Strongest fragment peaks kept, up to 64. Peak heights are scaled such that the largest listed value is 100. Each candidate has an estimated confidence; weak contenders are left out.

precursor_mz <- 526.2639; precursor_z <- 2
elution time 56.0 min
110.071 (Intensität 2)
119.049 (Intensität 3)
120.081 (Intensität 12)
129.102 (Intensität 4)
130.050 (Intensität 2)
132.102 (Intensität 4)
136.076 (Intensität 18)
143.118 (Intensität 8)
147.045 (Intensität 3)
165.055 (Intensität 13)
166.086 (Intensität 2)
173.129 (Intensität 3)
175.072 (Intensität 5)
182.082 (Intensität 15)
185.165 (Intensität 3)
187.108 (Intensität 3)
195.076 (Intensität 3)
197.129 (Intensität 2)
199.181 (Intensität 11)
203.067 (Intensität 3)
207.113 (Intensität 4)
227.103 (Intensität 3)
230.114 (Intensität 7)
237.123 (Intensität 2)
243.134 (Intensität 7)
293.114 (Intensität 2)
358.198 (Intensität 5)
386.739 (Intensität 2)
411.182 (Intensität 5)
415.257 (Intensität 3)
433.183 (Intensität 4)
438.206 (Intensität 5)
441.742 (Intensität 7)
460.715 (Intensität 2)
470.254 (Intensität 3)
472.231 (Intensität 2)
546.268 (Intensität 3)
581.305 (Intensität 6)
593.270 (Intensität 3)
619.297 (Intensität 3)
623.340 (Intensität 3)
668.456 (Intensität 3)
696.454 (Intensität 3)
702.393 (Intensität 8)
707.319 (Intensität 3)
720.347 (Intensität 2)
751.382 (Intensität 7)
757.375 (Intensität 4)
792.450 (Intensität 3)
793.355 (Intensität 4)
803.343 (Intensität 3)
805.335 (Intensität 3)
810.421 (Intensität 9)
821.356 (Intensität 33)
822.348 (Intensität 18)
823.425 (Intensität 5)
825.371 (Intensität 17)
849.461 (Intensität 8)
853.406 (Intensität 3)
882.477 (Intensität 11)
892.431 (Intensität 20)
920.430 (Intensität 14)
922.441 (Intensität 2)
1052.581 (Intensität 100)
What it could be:
1. DSFSRNNVL: confident
Formula: C44H70N14O16
Monoisotopic mass: 1050.5094 Da
Mass error: +3.6 ppm
Explained intensity: 26%
Backbone bonds with an ion: 6 of 8
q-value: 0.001
Protein: [F-actin]-monooxygenase MICAL2 (MICAL2, O94851)
Protein positions: 119-127
Organism: Homo sapiens
Stretches of unproven order: D1-S2, S4-R5
Annotated peaks:
120.081 F immonium
132.102 y(1)
175.072 a(2)
203.067 b(2)
411.182 b(7) 2+
460.715 b(8) 2+
472.231 int SRNN
593.270 b(5)
702.393 y(6)
707.319 b(6)
803.343 b(7)-H2O
821.356 b(7)
849.461 y(7)
892.431 a(8)
920.430 b(8)

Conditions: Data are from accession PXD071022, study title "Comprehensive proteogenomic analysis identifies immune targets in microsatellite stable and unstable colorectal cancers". Sampled organism(s): Homo sapiens. Conditions of this sample: material: primary tumor tissue (colon); clinical group: colorectal adenocarcinoma; extract: HLA class I peptides (W6/32 immunoprecipitation). Protease treatment was omitted before the peptides were measured. Tandem mass spectra were obtained on Orbitrap Ascend.